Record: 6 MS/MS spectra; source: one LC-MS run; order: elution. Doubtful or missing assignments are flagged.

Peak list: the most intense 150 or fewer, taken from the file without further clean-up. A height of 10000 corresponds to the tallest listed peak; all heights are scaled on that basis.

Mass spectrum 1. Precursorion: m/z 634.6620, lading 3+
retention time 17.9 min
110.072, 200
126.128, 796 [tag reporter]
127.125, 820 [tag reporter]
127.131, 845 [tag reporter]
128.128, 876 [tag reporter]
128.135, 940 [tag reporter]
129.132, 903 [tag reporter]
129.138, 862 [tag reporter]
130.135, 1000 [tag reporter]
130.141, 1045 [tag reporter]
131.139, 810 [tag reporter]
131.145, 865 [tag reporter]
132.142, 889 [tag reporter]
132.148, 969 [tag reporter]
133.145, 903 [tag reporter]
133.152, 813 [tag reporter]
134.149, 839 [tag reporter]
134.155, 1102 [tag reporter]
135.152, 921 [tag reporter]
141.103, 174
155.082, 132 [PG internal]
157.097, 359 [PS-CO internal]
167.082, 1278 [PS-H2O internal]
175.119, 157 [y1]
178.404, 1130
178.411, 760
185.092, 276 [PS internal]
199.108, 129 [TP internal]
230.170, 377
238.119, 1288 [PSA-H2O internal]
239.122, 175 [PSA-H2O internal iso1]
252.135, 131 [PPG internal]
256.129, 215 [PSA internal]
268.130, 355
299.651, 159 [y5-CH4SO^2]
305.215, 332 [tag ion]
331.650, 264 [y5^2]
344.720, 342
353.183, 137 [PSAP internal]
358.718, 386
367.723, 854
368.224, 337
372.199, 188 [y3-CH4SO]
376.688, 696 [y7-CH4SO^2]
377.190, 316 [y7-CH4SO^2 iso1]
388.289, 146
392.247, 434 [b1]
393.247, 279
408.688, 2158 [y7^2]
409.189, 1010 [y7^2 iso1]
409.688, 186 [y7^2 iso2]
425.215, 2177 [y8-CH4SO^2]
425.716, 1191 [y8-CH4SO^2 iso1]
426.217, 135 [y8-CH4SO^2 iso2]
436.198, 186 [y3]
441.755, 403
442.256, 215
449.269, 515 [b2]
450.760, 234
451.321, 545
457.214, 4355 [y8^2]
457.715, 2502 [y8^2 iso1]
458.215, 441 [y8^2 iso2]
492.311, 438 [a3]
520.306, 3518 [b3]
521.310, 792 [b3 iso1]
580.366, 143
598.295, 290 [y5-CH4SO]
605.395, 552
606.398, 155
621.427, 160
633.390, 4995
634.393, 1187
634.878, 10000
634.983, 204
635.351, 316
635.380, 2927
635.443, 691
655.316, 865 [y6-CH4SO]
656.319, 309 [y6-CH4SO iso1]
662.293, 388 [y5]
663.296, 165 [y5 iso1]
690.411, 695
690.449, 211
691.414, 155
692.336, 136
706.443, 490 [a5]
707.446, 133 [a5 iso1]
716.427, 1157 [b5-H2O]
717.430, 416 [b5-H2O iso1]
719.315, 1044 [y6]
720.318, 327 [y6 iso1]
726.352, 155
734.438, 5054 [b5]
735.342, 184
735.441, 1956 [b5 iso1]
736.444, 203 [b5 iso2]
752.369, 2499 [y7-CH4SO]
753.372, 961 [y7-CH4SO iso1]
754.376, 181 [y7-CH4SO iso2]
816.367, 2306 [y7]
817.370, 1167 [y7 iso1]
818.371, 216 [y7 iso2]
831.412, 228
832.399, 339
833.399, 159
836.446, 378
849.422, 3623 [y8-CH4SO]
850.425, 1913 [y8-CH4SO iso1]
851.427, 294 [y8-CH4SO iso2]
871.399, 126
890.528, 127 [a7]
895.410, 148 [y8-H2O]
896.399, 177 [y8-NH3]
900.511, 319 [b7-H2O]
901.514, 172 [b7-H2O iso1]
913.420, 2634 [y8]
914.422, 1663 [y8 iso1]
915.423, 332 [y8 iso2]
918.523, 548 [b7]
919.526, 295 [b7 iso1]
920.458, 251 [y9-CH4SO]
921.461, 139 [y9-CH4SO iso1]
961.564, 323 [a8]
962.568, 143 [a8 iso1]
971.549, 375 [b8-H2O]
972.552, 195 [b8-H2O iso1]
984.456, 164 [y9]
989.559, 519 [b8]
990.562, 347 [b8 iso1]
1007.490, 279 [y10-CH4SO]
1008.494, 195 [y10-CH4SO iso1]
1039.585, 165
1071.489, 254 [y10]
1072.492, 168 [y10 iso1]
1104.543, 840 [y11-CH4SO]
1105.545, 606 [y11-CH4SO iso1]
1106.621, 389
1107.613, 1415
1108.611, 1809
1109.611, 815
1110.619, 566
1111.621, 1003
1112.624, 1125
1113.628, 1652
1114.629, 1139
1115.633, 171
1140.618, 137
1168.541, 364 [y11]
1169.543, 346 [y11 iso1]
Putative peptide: (+304.21)-SGALTPSAPPGPEM(+15.99)NR
Probability correct: 99%
Other contenders: -

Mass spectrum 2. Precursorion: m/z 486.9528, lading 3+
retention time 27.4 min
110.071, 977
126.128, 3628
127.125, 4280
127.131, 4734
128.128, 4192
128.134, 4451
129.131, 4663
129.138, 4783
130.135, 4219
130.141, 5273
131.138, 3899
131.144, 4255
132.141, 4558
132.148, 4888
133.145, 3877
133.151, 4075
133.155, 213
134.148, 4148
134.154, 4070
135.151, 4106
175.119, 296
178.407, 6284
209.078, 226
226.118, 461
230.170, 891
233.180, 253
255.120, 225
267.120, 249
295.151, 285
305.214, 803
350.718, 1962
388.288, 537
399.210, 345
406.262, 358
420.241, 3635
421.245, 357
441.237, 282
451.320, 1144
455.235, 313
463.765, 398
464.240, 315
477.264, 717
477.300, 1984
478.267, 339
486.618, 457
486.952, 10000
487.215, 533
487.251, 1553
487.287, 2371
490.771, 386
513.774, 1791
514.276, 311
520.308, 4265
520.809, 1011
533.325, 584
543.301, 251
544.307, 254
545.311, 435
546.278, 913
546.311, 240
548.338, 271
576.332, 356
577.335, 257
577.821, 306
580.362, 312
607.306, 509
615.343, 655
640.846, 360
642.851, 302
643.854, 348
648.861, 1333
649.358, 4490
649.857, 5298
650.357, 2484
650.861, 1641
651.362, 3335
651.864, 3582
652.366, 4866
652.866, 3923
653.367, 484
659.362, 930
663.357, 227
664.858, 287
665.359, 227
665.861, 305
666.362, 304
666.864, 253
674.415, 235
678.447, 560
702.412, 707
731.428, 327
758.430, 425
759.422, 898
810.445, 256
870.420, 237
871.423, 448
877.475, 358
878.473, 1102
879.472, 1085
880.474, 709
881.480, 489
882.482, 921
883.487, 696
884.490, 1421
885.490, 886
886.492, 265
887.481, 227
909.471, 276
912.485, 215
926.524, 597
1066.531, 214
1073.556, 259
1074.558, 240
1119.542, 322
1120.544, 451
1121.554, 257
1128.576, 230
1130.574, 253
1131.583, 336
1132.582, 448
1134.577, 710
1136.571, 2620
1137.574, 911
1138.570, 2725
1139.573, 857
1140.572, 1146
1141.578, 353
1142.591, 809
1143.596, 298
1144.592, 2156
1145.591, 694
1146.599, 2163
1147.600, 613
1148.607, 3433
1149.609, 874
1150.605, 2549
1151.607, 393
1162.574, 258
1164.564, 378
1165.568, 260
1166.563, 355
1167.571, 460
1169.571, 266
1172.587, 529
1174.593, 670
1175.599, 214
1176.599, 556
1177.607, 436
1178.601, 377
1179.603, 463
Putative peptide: no reliable match

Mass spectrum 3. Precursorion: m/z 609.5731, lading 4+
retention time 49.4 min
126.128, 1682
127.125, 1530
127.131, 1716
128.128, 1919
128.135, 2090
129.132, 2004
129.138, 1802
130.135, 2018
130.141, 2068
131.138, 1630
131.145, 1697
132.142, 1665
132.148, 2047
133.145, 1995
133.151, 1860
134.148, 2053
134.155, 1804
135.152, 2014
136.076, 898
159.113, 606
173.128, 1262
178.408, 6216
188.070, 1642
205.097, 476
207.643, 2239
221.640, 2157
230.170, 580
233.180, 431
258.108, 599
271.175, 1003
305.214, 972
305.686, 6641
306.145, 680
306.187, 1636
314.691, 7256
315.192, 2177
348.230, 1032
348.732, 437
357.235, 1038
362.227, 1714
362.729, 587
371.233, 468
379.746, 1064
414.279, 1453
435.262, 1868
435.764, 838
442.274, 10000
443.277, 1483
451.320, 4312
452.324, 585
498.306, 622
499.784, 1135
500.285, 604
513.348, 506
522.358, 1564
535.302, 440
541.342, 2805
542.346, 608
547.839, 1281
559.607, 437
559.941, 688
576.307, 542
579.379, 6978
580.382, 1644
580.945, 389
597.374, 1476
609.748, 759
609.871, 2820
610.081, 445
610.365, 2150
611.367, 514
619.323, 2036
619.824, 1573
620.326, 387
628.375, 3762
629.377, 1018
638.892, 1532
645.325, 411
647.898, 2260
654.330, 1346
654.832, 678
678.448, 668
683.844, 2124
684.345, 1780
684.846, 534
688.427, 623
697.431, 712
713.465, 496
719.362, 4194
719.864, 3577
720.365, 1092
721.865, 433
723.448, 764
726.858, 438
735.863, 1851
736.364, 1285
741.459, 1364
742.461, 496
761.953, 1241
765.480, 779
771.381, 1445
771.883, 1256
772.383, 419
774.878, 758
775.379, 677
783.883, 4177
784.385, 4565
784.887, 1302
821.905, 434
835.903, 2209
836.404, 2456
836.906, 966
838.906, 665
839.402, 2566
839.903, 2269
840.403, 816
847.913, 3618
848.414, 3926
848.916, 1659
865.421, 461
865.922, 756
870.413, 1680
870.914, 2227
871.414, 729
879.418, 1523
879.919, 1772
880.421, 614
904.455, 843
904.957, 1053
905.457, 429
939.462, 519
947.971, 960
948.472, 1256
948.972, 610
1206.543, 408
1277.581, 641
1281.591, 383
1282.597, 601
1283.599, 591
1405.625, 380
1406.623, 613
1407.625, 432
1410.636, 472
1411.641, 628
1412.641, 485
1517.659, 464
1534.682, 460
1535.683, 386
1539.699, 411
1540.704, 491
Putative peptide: no confident match

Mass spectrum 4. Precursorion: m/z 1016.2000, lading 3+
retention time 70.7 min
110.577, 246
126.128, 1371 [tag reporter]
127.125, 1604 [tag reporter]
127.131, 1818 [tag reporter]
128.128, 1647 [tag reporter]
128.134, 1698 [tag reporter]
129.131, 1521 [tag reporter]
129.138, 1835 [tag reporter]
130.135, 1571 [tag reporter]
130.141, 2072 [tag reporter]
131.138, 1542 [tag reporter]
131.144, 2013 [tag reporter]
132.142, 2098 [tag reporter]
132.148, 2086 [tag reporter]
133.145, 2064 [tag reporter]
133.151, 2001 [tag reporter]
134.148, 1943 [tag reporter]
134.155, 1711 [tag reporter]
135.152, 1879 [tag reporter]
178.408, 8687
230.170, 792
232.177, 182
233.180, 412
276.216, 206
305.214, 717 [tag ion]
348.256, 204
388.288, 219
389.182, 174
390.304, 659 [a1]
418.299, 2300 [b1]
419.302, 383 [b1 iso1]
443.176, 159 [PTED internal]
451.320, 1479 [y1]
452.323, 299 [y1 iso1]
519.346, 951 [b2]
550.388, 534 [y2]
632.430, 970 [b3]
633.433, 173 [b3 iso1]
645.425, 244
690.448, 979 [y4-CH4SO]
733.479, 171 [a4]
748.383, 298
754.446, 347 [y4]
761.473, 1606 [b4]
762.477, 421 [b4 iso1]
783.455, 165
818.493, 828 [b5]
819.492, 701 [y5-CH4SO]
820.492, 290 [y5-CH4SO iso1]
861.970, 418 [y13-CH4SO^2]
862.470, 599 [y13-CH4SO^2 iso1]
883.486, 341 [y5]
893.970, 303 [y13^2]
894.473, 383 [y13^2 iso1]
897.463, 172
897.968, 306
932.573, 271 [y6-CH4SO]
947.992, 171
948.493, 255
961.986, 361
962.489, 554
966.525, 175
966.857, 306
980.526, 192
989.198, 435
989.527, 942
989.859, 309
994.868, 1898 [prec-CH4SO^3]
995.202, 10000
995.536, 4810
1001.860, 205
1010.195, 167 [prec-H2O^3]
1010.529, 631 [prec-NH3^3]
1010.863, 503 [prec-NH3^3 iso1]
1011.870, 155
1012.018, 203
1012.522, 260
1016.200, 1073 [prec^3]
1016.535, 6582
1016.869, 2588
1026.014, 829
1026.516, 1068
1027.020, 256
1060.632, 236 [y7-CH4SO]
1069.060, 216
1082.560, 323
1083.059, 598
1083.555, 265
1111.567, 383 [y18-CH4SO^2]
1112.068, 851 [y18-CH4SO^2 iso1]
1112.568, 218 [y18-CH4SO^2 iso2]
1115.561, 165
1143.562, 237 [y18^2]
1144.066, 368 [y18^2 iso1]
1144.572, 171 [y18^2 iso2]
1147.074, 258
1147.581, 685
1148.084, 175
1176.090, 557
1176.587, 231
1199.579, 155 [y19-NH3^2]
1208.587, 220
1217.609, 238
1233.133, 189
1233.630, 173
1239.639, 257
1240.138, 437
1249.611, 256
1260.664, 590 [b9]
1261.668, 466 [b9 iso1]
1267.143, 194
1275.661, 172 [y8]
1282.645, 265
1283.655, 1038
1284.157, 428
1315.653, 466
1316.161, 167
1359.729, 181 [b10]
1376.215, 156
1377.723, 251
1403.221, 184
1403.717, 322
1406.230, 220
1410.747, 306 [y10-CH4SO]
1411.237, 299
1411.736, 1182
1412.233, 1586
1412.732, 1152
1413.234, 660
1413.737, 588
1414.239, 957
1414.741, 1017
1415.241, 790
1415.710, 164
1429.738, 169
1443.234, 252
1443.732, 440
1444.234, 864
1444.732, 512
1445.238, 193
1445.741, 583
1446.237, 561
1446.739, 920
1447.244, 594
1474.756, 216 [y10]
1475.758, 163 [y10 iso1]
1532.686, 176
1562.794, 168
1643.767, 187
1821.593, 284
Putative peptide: (+304.21)-ITLEGPTEDVNVAQEQIEGM(+15.99)VK(+304.21) with a sodium ion in place of a proton (+21.982 Da); the site is not settled
Probability correct: 90%
Other contenders: -

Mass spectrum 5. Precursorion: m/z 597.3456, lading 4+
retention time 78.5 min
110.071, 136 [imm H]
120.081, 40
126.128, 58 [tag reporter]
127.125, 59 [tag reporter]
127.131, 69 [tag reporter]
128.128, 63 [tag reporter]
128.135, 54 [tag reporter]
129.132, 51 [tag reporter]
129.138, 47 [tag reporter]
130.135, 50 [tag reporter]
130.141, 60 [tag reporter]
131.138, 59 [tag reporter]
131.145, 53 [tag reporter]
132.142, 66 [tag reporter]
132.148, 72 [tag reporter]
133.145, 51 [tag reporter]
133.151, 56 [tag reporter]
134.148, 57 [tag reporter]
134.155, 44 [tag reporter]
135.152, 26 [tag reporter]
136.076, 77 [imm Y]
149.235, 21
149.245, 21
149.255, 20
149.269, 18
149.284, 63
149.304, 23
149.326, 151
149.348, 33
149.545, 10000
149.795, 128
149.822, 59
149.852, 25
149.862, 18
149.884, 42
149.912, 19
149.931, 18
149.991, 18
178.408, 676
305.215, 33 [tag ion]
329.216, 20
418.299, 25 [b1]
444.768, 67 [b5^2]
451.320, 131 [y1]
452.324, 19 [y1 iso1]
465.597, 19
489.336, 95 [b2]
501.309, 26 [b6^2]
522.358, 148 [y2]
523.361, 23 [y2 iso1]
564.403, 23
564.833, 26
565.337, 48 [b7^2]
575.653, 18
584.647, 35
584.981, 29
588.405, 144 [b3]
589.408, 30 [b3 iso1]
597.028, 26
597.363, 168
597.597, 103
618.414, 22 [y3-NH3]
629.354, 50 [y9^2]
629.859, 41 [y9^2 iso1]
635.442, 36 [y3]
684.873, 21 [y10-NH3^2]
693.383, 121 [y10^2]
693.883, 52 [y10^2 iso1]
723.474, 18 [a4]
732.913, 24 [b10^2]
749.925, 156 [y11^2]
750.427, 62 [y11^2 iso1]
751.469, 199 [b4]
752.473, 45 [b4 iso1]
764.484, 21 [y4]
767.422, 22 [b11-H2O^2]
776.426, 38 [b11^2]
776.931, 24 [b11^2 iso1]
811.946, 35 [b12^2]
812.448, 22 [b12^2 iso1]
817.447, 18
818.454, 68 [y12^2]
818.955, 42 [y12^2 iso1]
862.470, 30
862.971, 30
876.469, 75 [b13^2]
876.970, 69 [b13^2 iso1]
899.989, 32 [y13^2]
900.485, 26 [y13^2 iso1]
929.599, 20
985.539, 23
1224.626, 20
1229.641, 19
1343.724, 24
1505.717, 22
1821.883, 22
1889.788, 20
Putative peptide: (+304.21)-IAVYHLQELASAELAK(+304.21) with a sodium ion in place of a proton (+21.982 Da) (unlocalised)
Probability correct: 40%
Other contenders: -

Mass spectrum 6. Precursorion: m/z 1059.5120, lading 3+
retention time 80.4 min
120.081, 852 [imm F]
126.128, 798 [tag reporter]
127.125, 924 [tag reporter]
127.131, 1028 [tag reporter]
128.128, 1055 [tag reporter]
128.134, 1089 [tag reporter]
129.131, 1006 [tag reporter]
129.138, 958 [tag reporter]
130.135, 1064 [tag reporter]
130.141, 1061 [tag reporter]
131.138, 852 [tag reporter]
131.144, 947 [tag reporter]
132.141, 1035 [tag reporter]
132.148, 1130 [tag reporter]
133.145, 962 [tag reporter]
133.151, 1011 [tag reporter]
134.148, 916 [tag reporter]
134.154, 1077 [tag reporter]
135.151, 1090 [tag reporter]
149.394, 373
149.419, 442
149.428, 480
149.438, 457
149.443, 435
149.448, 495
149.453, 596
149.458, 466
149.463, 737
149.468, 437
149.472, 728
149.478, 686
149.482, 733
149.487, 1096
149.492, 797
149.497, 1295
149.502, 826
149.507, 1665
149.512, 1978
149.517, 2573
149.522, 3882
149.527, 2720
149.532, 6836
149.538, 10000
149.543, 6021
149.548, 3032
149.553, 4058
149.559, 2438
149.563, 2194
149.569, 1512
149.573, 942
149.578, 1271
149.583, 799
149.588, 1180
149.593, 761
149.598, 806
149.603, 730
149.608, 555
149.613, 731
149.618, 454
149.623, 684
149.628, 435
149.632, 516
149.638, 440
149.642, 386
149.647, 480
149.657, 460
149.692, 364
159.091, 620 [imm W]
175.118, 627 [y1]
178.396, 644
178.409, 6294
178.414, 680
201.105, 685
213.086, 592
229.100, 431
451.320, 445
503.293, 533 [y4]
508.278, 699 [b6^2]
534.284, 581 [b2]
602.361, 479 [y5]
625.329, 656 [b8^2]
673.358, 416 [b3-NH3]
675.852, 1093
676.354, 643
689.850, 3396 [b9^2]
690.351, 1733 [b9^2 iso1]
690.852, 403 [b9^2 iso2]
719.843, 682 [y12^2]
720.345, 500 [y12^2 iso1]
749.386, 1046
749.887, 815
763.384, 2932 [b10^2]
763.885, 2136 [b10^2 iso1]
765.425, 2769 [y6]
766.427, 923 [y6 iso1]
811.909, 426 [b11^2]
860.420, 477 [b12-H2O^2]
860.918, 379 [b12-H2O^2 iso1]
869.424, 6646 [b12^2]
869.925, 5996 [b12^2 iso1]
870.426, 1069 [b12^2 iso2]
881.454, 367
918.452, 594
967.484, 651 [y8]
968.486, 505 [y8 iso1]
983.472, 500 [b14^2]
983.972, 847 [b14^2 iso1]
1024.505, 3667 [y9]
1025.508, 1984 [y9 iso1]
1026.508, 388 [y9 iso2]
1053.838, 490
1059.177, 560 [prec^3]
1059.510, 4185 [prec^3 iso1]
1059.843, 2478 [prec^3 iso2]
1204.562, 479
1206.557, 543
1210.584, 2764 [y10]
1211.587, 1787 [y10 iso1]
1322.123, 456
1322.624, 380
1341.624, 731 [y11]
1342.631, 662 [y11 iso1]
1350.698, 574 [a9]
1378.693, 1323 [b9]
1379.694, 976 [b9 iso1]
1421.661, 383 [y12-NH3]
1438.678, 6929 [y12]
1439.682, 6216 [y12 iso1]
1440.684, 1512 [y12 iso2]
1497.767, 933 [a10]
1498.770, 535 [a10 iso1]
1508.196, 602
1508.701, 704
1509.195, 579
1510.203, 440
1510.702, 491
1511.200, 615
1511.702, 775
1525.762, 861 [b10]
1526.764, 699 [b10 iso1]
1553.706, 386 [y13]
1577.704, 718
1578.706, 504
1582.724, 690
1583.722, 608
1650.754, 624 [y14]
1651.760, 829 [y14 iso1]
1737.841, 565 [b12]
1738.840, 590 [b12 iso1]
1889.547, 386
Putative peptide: (+304.21)-NDRPVEFSEFPDPMWGSDYVQLSR picked at isotope +1
Probability correct: 99%
Other contenders: -

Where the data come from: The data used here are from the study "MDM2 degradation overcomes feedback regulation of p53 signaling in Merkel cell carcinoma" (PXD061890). The specimen is from Homo sapiens. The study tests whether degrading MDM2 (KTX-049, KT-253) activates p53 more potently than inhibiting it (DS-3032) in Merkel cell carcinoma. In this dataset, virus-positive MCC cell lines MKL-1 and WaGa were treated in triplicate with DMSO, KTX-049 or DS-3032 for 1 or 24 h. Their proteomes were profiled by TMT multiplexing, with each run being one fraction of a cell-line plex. The proteins had been digested by trypsin. How were the spectra acquired? On Orbitrap Fusion Lumos, using HCD.